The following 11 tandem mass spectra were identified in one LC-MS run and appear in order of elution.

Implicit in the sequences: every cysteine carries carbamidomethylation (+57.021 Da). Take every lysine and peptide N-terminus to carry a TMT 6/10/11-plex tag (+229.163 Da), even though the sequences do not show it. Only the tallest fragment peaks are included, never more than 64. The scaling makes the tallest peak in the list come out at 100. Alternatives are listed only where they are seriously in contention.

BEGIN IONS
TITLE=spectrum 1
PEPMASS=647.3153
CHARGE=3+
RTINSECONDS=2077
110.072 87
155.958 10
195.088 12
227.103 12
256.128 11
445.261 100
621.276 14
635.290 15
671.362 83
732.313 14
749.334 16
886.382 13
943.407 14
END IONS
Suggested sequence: SQPEPASAGHQTCGQR, probability 0.90
Molecular formula: C75[13C]4H127N26[15N]O28S | Precursor mass error: +3.7 ppm | Bond coverage: 6 of 15
Annotated peaks:
mz,ion
110.07,imm H
195.09,GH internal
227.10,PE internal
256.13,PAS internal
445.26,b2+
621.28,y5+
635.29,y12++
671.36,b4+
732.31,y6-NH3+
749.33,y6+
886.38,y7+
943.41,y8+

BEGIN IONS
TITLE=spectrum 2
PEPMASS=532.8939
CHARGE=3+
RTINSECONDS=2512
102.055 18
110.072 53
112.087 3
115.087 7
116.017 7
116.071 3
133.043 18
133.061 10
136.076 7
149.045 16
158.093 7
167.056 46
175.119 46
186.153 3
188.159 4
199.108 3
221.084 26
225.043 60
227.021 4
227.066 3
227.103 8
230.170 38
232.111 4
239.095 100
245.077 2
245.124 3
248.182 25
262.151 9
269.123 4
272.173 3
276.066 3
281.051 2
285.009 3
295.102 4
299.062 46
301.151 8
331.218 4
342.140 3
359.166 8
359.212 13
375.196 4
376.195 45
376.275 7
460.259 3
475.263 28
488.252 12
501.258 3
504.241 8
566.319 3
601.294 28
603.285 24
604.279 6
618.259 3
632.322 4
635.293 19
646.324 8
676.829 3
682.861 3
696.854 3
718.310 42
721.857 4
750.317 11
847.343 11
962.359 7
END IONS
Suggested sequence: EEDDEDCVNSR, probability 0.99
Molecular formula: C58[13C]4H98N17[15N]O29S | Precursor mass error: +1.6 ppm | Bond coverage: 10 of 10
Annotated peaks:
mz,ion
102.06,imm E
112.09,imm R-NH3
133.04,imm C(cam)
158.09,y1-NH3+
175.12,y1+
230.17,cleaved tag
245.12,y2-NH3+
262.15,y2+
301.15,VNS internal
331.22,a1+
359.17,y3-NH3+
359.21,b1+
376.20,y3+
460.26,a2+
475.26,y4+
488.25,b2+
603.29,b3+
618.26,y5-NH3+
635.29,y5+
718.31,b4+
750.32,y6+
847.34,b5+

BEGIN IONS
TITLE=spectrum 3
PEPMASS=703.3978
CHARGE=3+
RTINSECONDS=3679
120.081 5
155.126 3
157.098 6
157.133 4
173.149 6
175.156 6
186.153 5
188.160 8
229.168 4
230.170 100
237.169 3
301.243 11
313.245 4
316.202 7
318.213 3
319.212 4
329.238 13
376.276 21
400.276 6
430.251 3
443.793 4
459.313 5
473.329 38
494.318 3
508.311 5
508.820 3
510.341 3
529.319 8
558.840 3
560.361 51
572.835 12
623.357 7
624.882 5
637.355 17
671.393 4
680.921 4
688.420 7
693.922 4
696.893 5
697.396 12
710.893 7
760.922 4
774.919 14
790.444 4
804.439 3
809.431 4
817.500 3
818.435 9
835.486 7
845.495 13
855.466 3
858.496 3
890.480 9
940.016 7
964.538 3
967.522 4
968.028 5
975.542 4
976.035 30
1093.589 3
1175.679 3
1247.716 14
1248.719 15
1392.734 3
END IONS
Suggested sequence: VAEKEEEFQSPK, probability 0.99
Molecular formula: C86[13C]12H157N18[15N]3O29 | Precursor mass error: -2.6 ppm | Bond coverage: 11 of 11
Annotated peaks:
mz,ion
120.08,imm F
230.17,cleaved tag
237.17,y2++
301.24,a1+
329.24,b1+
376.28,y1+
400.28,b2+
443.79,b4++
473.33,y2+
508.31,b5++
529.32,b3+
560.36,y3+
572.84,b6++
637.36,b7++
671.39,y4-NH3+
688.42,y4+
697.40,prec-H2O+++
710.89,b8++
774.92,b9++
790.44,y9++
809.43,b10-H2O++
818.44,b10++
835.49,y5+
890.48,y11++
964.54,y6+

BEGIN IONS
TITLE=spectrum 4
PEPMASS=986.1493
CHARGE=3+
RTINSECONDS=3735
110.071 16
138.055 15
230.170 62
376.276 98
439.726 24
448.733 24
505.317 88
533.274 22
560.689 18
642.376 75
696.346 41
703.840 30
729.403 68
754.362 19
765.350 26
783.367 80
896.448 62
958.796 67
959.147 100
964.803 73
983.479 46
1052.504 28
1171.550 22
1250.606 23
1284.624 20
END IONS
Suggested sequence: DSTYSLSSTLTM(ox)SSTEYQSHEK, probability 0.99
Molecular formula: C119[13C]8H200N28[15N]2O48S | Precursor mass error: +6.7 ppm | Bond coverage: 12 of 21
Annotated peaks:
mz,ion
110.07,imm H
230.17,cleaved tag
376.28,y1+
505.32,y2+
533.27,b3+
642.38,y3+
696.35,b4+
703.84,y10-H2O++
729.40,y4+
765.35,b5-H2O+
783.37,b5+
896.45,b6+
964.80,prec-CH4SO+++
983.48,b7+
1052.50,b8-H2O+
1171.55,b9+
1250.61,y8+
1284.62,b10+

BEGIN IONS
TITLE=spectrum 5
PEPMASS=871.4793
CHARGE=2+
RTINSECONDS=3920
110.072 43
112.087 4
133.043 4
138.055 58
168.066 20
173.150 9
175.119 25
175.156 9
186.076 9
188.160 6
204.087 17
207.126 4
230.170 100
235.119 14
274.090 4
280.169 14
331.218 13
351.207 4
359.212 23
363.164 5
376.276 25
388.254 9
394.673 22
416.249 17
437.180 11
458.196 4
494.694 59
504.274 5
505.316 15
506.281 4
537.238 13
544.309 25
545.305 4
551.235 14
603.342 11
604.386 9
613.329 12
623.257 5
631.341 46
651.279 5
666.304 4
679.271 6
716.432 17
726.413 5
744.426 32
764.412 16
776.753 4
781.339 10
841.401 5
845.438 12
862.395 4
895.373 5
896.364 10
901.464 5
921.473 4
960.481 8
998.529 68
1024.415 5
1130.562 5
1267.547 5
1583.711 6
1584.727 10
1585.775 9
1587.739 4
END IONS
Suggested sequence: WQSIPHCVEK, probability 0.99
Molecular formula: C73[13C]8H126N18[15N]2O20S | Precursor mass error: +3.1 ppm | Bond coverage: 8 of 9
Annotated peaks:
mz,ion
110.07,imm H
133.04,imm C(cam)
230.17,cleaved tag
376.28,y1+
388.25,a1+
416.25,b1+
505.32,y2+
544.31,b2+
603.34,a3+
604.39,y3+
613.33,b3-H2O+
623.26,PHCVE internal
631.34,b3+
716.43,a4+
726.41,b4-H2O+
744.43,b4+
764.41,y4+
998.53,y6+

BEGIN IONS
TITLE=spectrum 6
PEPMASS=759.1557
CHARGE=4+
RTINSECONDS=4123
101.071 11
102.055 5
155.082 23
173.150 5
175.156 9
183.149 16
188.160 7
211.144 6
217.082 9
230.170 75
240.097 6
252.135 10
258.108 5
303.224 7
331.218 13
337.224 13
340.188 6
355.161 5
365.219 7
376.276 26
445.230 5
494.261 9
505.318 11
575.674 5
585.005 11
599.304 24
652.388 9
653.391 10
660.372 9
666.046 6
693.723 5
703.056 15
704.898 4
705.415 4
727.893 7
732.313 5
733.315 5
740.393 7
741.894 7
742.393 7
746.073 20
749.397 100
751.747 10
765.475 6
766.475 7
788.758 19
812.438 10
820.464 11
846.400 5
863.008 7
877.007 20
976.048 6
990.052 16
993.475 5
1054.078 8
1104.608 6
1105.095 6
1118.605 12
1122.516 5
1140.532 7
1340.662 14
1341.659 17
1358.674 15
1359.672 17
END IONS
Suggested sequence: EKENQDRPLALPEQEQAPGPLES, probability 0.90
Molecular formula: C125[13C]8H215N33[15N]2O45 | Precursor mass error: +3.8 ppm | Bond coverage: 8 of 22
Annotated peaks:
mz,ion
101.07,imm Q
102.06,imm E
217.08,y2-H2O+
230.17,cleaved tag
252.14,PGP internal
331.22,a1+
340.19,LPE internal
355.16,PEQ internal
365.22,PGPL internal
445.23,y4+
494.26,PGPLE internal
585.01,b11+++
599.30,y6+
660.37,b13+++
703.06,b14+++
746.07,b15+++
788.76,b16+++
812.44,b17+++
820.46,b10++
877.01,b11++
990.05,b13++
1054.08,b14++
1118.61,b15++

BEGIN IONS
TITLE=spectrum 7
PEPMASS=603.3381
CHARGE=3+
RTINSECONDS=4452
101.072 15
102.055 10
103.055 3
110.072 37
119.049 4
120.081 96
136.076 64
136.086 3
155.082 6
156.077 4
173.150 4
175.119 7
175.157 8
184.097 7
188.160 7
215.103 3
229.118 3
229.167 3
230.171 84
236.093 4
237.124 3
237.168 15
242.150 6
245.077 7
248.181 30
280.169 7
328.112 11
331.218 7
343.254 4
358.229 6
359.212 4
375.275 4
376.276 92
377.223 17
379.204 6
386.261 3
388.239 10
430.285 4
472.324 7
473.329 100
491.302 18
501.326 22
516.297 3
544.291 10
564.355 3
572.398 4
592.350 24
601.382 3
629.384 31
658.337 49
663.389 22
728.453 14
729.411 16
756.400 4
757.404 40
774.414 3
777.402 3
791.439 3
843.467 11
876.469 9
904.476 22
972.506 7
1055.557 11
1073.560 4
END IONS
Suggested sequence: QGENVFLQATDK, probability 0.99
Molecular formula: C74[13C]8H132N18[15N]2O25 | Precursor mass error: +2.4 ppm | Bond coverage: 10 of 11
Annotated peaks:
mz,ion
101.07,imm Q
102.06,imm E
120.08,imm F
230.17,cleaved tag
358.23,b1+
376.28,y1+
491.30,y2+
516.30,a3+
544.29,b3+
592.35,y3+
658.34,b4+
663.39,y4+
729.41,a5+
757.40,b5+
774.41,y5-NH3+
791.44,y5+
904.48,b6+

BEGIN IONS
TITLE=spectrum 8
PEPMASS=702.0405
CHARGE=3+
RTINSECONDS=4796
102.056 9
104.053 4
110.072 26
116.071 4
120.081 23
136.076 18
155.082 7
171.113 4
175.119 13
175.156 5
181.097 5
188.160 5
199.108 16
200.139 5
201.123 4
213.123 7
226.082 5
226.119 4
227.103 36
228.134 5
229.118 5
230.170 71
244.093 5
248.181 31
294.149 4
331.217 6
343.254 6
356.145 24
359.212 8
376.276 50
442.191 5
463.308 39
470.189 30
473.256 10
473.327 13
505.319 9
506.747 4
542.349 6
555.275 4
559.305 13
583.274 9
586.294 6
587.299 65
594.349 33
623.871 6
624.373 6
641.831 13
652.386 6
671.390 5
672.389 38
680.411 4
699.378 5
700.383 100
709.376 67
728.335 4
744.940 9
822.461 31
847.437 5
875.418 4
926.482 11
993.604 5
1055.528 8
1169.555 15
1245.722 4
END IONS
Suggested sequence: ENNIPEENLIDMSK, probability 0.99
Molecular formula: C84[13C]8H152N20[15N]2O31S | Precursor mass error: +3.5 ppm | Bond coverage: 12 of 13
Annotated peaks:
mz,ion
102.06,imm E
104.05,imm M
199.11,PE-CO internal
200.14,NI-CO internal
201.12,ID-CO internal
226.08,EN-H2O internal
227.10,PE internal
228.13,NI internal
229.12,ID internal
230.17,cleaved tag
244.09,EN internal
331.22,a1+
356.15,PEE internal
359.21,b1+
376.28,y1+
463.31,y2+
470.19,PEEN internal
473.26,b2+
559.31,a3+
583.27,PEENL internal
587.30,b3+
594.35,y3+
672.39,a4+
700.38,b4+
709.38,y4+
822.46,y5+
926.48,b6+
1055.53,b7+
1169.56,b8+

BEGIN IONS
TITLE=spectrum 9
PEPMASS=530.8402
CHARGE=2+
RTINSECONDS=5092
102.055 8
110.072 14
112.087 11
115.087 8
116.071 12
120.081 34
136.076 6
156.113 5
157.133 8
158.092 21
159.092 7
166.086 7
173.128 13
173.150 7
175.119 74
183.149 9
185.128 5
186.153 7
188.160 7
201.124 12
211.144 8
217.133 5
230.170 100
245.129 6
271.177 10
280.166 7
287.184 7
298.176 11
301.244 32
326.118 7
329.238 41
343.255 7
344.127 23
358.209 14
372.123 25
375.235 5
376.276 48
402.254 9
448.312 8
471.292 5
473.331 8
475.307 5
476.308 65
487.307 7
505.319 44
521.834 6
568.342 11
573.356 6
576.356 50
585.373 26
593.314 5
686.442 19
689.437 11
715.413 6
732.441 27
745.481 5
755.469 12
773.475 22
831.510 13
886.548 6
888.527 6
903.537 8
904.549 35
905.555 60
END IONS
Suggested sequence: VFPLSLR, probability 0.99
Molecular formula: C48[13C]4H86N11[15N]O11 | Precursor mass error: +1.4 ppm | Bond coverage: 6 of 6
Annotated peaks:
mz,ion
112.09,imm R-NH3
120.08,imm F
158.09,y1-NH3+
173.13,LS-CO internal
175.12,y1+
183.15,PL-CO internal
201.12,LS internal
211.14,PL internal
217.13,FP-CO internal
230.17,cleaved tag
245.13,FP internal
271.18,y2-NH3+
280.17,PLS-H2O internal
298.18,PLS internal
301.24,a1+
329.24,b1+
358.21,y3-NH3+
375.24,y3+
448.31,a2+
471.29,y4-NH3+
476.31,b2+
521.83,prec-H2O++
568.34,y5-NH3+
573.36,b3+
585.37,y5+
686.44,b4+
715.41,y6-NH3+
732.44,y6+
745.48,a5+
755.47,b5-H2O+
773.48,b5+
886.55,b6+

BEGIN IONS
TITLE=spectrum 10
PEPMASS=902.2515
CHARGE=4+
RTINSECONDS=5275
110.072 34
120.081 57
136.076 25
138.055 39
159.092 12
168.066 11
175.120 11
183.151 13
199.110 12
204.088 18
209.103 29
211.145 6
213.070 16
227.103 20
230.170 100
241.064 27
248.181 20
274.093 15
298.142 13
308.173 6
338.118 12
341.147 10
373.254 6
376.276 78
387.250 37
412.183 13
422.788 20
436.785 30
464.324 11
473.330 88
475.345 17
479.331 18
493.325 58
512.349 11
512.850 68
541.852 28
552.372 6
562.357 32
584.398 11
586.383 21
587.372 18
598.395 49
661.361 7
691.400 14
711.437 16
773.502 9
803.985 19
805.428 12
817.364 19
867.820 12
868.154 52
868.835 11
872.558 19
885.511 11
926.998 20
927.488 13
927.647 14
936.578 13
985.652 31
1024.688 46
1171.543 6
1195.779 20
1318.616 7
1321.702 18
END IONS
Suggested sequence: KGEVLPLPEANFPSFSLPDHSNALNPK, probability 0.90
Molecular formula: C157[13C]12H264N37[15N]3O46 | Precursor mass error: -2.6 ppm | Bond coverage: 12 of 26
Annotated peaks:
mz,ion
110.07,imm H
120.08,imm F
183.15,LP-CO internal
199.11,PE-CO internal
211.15,LP internal
227.10,PE internal
230.17,cleaved tag
298.14,PEA internal
376.28,y1+
387.25,b3++
412.18,PEAN internal
436.79,b4++
473.33,y2+
493.33,b5++
541.85,b6++
587.37,y3+
598.40,b7++
661.36,y10++
711.44,b9++
773.50,b3+
803.99,b11++
872.56,b4+
927.00,y15++
985.65,b5+
1195.78,b7+
1321.70,y10+

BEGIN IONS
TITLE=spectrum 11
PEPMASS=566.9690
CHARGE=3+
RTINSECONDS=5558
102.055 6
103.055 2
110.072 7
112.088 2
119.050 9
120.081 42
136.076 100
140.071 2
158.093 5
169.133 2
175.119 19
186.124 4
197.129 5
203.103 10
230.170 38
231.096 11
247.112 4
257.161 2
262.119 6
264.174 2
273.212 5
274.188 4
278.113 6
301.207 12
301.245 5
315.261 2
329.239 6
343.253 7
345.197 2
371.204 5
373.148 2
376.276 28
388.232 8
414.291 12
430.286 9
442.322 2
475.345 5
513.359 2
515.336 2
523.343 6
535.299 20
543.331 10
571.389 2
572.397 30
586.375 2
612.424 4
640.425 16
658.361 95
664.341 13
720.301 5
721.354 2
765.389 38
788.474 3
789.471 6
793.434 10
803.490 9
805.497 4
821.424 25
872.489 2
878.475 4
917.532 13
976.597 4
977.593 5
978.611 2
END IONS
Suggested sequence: ALEDYITEFNVR, probability 0.99
Molecular formula: C74[13C]4H120N17[15N]O24 | Precursor mass error: +1.4 ppm | Bond coverage: 11 of 11
Annotated peaks:
mz,ion
102.06,imm E
112.09,imm R-NH3
120.08,imm F
136.08,imm Y
158.09,y1-NH3+
175.12,y1+
203.10,TE-CO internal
230.17,cleaved tag
231.10,TE internal
257.16,y2-NH3+
262.12,FN internal
273.21,a1+
274.19,y2+
301.21,b1+
371.20,y3-NH3+
388.23,y3+
414.29,b2+
515.34,a3+
535.30,y4+
543.33,b3+
658.36,b4+
664.34,y5+
765.39,y6+
793.43,a5+
821.42,b5+
878.48,y7+
Likely also present: LSPIYNLVPVK (3+, m/z 567.70): y1+ 376.28, b2+ 430.29, y2+ 475.35, y3+ 572.40, b4+ 640.43, b5+ 803.49, b6+ 917.53

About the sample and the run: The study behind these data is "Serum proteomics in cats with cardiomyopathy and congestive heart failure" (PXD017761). The sample is from Felis catus. Experimental condition: material: serum. Proteins were subjected to digestion with trypsin. Note that the instrument was Q Exactive.